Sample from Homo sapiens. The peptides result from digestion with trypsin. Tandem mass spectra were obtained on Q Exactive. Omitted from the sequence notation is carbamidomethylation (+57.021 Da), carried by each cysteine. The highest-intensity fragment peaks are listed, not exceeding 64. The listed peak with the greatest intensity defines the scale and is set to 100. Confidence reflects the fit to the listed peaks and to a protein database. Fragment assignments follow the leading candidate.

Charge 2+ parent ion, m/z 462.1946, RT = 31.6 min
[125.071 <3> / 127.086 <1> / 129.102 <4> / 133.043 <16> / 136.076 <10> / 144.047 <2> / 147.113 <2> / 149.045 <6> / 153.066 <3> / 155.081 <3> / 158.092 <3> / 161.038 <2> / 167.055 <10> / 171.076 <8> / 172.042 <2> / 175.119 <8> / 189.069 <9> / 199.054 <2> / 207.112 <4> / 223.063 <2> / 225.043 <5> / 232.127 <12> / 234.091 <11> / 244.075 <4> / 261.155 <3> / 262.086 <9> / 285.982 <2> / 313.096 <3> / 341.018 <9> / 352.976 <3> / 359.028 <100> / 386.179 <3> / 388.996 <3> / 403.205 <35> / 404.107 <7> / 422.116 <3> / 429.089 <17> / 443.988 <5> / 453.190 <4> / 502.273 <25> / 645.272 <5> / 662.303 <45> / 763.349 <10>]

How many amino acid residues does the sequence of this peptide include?
A total of 8 residues.

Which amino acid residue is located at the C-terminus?
R (arginine).

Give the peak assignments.
175.119 → y(1) +R
403.205 → y(4) +GNG
502.273 → y(5) +V
662.303 → y(6) +C
763.349 → y(7) +T
262.086 → b(2) +CT
422.116 → b(3) +C
158.092 → y(1)-NH3
386.179 → y(4)-NH3
645.272 → y(6)-NH3
244.075 → b(2)-H2O
404.107 → b(3)-H2O
133.043 → a(1)
234.091 → a(2)
453.190 → prec-H2O²⁺

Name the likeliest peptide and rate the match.
CTCVGNGR
Confidence: 0.99